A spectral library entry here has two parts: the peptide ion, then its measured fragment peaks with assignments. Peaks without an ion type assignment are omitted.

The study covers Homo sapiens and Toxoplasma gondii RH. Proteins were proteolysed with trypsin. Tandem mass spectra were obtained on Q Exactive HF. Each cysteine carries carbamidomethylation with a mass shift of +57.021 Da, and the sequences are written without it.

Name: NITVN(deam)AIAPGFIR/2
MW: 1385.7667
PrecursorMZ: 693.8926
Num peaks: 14
120.081 68 Imm-F
175.120 60 y1
200.140 67 a2
228.135 48 b2
311.172 92 b3-H2O
329.182 28 b3
589.347 106 y5
660.386 137 y6
773.470 200 y7
844.509 338 y8
942.502 79 y9-NH3
959.534 999 y9
1058.604 282 y10
1159.645 420 y11
ID confidence: near certain, 99%